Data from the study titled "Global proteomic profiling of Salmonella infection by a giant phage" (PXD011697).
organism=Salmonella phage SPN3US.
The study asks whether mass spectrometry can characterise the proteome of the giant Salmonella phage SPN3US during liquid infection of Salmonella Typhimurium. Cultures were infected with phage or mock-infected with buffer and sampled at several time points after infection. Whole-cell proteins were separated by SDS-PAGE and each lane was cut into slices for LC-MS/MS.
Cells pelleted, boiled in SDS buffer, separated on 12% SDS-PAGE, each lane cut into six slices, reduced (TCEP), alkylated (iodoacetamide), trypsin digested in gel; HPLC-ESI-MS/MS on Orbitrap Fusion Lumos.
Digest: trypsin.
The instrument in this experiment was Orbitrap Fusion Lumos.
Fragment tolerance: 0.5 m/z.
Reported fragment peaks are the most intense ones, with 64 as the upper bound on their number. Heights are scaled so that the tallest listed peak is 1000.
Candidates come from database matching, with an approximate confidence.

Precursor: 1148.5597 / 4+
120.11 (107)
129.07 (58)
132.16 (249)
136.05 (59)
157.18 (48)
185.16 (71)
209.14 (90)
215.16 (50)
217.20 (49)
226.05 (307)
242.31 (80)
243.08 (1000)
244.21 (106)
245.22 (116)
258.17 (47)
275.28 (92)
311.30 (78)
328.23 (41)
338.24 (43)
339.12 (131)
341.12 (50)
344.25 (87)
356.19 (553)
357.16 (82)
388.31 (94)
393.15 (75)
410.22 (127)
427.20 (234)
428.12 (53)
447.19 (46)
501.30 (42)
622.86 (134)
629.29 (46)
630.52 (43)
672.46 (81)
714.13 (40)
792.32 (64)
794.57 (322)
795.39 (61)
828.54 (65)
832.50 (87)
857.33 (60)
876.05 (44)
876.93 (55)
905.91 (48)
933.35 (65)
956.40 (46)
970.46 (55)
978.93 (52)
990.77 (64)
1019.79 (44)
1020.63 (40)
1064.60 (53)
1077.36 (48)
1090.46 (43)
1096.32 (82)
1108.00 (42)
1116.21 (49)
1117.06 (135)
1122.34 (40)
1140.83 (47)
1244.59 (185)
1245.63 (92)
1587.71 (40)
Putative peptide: NQLAFDPTTTASLRPYTSEEEFIDNYPFVPW[+31.9898]HYQILQK, 40%
Precursor neutral mass: 4590.210 Da
Identified fragments:
  120.11 imm(F)
  129.07 y1-H2O
  136.05 imm(Y)
  215.16 a2
  226.05 b2-NH3
  243.08 b2
  258.17 y2-NH3
  275.28 y2
  328.23 a3
  338.24 b3-H2O
  339.12 b3-NH3
  356.19 b3
  357.16 b3 M+1
  388.31 y3
  410.22 b4-NH3
  427.20 b4
  428.12 b4 M+1
  501.30 y4
  622.86 y9++
  629.29 y5
  672.46 y10++
  792.32 y6
  794.57 y12++
  876.05 y13++
  970.46 b9-H2O
  1244.59 y9
  1245.63 y9 M+1
  1587.71 y12